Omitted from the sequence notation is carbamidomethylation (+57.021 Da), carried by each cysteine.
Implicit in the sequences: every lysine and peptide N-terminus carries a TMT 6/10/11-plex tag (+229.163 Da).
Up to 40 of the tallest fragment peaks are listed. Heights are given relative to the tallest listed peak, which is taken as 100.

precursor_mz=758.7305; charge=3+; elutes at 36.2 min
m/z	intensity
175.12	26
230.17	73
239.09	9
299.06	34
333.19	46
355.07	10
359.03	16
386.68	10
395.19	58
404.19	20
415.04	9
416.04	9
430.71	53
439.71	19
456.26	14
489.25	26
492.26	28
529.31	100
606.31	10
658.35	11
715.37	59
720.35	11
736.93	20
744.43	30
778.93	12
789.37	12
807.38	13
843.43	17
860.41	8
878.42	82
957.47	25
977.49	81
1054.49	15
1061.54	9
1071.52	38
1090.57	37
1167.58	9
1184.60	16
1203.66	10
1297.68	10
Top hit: FDNNSAVLLNNQGEPVGTR
Certainty: 0.99
Not ruled out: none in contention
Mods: only the fixed ones
Chemical formula: C94[13C]4H157N28[15N]O33
Error: +4.1 ppm
Source protein: Large ribosomal subunit protein uL14 (rplN, A0A6P1ZDW1)
Protein's organism: Oceanidesulfovibrio marinus
Measured neutral mass: 2273.170 Da
Labelled peaks:
175.12	26	y1
230.17	73	intact tag
239.09	9	none
299.06	34	none
333.19	46	y3
355.07	10	none
359.03	16	none
386.68	10	none
395.19	58	none
404.19	20	none
415.04	9	none
416.04	9	none
430.71	53	none
439.71	19	none
456.26	14	none
489.25	26	none
492.26	28	b2
529.31	100	y5
606.31	10	b3
658.35	11	y6
715.37	59	y7
720.35	11	b4
736.93	20	none
744.43	30	none
778.93	12	none
789.37	12	b5-H2O
807.38	13	b5
843.43	17	y8
860.41	8	b6-H2O
878.42	82	b6
957.47	25	y9
977.49	81	b7
1054.49	15	y10-NH3
1061.54	9	none
1071.52	38	y10
1090.57	37	b8
1167.58	9	y11-NH3
1184.60	16	y11
1203.66	10	b9
1297.68	10	y12

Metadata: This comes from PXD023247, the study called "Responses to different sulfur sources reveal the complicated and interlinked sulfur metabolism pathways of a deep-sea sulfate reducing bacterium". Biological source: Oceanidesulfovibrio marinus. Digestion: trypsin. The fragmentation method was HCD, and the measurements were made on Q Exactive Plus.